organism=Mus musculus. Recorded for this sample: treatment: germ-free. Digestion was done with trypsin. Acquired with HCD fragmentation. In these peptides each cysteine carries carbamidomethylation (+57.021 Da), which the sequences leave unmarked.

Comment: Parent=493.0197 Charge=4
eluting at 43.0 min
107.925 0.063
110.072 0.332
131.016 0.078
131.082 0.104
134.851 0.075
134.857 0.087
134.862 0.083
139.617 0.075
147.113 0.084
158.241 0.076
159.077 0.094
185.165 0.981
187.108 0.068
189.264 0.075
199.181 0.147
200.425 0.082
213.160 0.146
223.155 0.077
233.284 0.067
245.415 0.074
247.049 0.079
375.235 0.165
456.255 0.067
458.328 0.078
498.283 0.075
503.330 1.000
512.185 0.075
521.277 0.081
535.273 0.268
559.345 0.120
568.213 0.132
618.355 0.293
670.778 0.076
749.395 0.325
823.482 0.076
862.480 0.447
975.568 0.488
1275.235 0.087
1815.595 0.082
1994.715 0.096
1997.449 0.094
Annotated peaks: 147.113 y1 +K | 503.330 y4 +LRS | 618.355 y5 +D | 749.395 y6 +M | 862.480 y7 +L | 975.568 y8 +I | 213.160 b2 +IV | 185.165 a2 | 131.082 internal TG-CO | 159.077 internal TG | 110.072 Imm-H
Leading candidate: IVTGGSDNHLILMDLRSK
Probability: 90%
Could also be: n/a
Calculated mass: 1968.0462 Da; Mass error: +1.7 ppm; Matched intensity: 61%; Bonds covered: 7 of 17; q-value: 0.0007; Protein match: Serine hydroxymethyltransferase, cytosolic (Shmt1, P50431); Protein positions: 343-360; Observed mass: 1968.050 Da